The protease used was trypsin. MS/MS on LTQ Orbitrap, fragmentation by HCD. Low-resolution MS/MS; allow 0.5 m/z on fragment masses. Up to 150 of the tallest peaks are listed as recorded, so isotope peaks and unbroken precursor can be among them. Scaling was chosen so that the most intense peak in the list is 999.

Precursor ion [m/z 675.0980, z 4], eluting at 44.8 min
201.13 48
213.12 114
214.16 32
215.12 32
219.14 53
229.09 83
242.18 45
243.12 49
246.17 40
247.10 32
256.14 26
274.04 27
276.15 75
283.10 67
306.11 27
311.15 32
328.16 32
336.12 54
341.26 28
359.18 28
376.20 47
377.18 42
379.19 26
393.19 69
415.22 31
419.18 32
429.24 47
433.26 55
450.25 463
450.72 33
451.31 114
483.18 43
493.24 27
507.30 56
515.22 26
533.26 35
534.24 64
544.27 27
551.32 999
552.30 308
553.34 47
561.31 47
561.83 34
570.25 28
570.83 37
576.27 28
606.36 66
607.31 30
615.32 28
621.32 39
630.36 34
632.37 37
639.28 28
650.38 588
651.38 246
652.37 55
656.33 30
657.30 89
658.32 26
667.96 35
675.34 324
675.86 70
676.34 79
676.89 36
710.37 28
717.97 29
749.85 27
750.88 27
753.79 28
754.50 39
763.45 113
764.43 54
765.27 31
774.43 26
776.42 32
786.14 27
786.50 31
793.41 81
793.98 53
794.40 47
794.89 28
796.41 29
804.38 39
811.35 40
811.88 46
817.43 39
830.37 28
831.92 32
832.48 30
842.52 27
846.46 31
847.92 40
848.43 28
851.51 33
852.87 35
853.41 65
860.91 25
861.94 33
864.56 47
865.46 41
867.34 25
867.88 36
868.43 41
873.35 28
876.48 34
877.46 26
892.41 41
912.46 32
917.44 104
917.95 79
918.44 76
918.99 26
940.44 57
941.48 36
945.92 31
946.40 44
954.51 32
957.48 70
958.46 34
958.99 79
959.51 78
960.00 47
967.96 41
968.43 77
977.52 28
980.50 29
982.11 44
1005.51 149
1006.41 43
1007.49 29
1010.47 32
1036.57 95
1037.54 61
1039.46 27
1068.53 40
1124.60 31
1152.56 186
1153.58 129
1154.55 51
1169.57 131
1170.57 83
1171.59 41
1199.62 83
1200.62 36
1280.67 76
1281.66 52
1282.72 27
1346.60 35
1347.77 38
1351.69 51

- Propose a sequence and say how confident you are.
  - IVDGSRFTEFKAFYGDTLVTGFAR - 99%

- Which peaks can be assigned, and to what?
  551.32 is y5, 650.38 is y6, 450.25 is y4, 552.30 is y5 M+1, 651.38 is y6 M+1, 1152.56 is b10, 1005.51 is b9, 1153.58 is b10 M+1, 213.12 is b2, 763.45 is y7, 917.44 is b16^2, 1036.57 is y10, 229.09 is y2-NH3, 1199.62 is y11, 1280.67 is b11, 393.19 is y3, 1037.54 is y10 M+1, 1281.66 is b11 M+1, 1351.69 is b12, 864.56 is y8, 1006.41 is b9 M+1, 246.17 is y2, 1200.62 is y11 M+1, 1346.60 is y12, 876.48 is b8, 328.16 is b3

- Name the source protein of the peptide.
  Methylcrotonoyl-CoA carboxylase beta chain, mitochondrial (MCCC2, Q9HCC0), residues 338 to 361.

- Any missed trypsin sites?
  The peptide has 2, after R6 and K11.

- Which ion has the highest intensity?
  The peak at m/z 551.32 is assigned to y5, which represents the last 5 residues (TGFAR), charge 1+.